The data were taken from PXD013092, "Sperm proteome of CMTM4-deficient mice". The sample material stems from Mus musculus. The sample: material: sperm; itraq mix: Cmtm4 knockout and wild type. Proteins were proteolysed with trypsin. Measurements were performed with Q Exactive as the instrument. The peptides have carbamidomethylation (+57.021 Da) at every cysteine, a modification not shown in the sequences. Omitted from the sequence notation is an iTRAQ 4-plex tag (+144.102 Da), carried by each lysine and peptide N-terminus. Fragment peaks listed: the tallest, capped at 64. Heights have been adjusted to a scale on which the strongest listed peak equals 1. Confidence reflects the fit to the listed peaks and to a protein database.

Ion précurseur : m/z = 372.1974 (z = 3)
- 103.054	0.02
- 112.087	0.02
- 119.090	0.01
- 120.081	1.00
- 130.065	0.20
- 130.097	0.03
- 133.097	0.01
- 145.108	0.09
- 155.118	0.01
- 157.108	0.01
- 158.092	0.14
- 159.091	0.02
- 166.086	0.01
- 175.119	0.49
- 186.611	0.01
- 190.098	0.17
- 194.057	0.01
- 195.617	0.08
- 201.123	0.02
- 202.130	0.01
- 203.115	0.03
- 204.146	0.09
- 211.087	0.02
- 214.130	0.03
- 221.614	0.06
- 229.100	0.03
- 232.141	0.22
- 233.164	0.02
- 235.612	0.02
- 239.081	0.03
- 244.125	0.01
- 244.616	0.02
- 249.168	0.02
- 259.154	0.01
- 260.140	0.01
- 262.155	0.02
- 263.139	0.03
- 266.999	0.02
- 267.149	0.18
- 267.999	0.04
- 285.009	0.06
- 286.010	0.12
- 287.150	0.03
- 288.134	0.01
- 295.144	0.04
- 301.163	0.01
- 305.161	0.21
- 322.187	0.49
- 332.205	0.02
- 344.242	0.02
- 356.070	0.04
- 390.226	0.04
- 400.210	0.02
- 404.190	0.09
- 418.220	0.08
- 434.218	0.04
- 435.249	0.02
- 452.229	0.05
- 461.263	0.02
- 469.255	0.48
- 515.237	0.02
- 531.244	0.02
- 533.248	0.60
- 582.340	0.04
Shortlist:
1. SWDIFFR (prob. 99%)
Mods: only the fixed ones; Formula: C52[13C]3H75N12[15N]O12; Calculated monoisotopic mass: 1113.5729 Da; Explained intensity: 74%; Bonds covered: 6 of 6; Protein match: 2-oxoglutarate dehydrogenase complex component E1 (Ogdh, Q60597); Order taken from the database: none
Peak annotations: 112.09 imm R-NH3 | 120.08 imm F | 145.11 whole tag | 157.11 y1-H2O | 158.09 y1-NH3 | 159.09 imm W | 175.12 y1 | 204.15 a1 | 232.14 b1 | 267.15 internal FF-CO | 295.14 internal FF | 305.16 y2-NH3 | 322.19 y2 | 390.23 a2 | 400.21 b2-H2O | 418.22 b2 | 452.23 y3-NH3 | 469.26 y3 | 515.24 b3-H2O | 533.25 b3 | 582.34 y4